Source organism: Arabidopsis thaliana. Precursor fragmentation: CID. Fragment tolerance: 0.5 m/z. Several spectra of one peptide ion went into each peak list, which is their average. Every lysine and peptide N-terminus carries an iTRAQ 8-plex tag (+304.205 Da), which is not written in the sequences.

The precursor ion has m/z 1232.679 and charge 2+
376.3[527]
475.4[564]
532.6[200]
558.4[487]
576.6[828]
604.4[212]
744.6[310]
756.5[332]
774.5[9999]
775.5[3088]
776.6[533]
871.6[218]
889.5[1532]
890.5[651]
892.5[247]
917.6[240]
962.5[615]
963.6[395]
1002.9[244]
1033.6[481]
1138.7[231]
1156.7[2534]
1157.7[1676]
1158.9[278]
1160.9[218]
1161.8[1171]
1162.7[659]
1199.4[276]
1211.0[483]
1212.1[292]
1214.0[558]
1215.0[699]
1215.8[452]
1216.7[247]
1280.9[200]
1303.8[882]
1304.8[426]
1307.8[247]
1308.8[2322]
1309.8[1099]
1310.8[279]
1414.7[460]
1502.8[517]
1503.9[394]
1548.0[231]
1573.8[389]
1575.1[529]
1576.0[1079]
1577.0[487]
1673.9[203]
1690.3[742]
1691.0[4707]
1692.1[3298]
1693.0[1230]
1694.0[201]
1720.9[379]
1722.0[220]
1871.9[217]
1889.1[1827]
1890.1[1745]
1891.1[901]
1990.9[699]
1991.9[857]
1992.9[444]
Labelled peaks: 774.5 (y8), 1691.0 (b14), 1692.1 (b14 isotope), 775.5 (y8 isotope), 1156.7 (y12), 1308.8 (b10), 1889.1 (y19), 1890.1 (y19 isotope), 1157.7 (y12 isotope), 889.5 (y9), 1161.8 (b9), 1309.8 (b10 isotope), 1576.0 (b13), 1303.8 (y13), 576.6 (b3), 1162.7 (b9 isotope), 890.5 (y9 isotope), 962.5 (b7), 475.4 (b2), 376.3 (b1), 1502.8 (y15), 1577.0 (b13 isotope), 558.4 (b3-18), 1033.6 (b8), 1414.7 (y14-17), 1304.8 (y13 isotope), 963.6 (b7 isotope), 1503.9 (y15 isotope), 1573.8 (y16), 1720.9 (y17), 756.5 (y8-18), 744.6 (b5), 1138.7 (y12-18), 1548.0 (a13), 1722.0 (y17 isotope), 871.6 (y9-18), 604.4 (y6), 1673.9 (b14-17), 1280.9 (a10)
Candidate: AVTPAFAAQFPGLN[+0.9840]GLGLSTAR
Conf.: very high
Lower-ranked matches: n/a
Elemental formula: C105[13C]7H178N29[15N]O32
Theoretical neutral mass: 2463.3429 Da
Bonds covered: 12 of 21
Species: Arabidopsis thaliana
Order taken from the database: P4-A5, P11-L13, G15-L16, G17-R22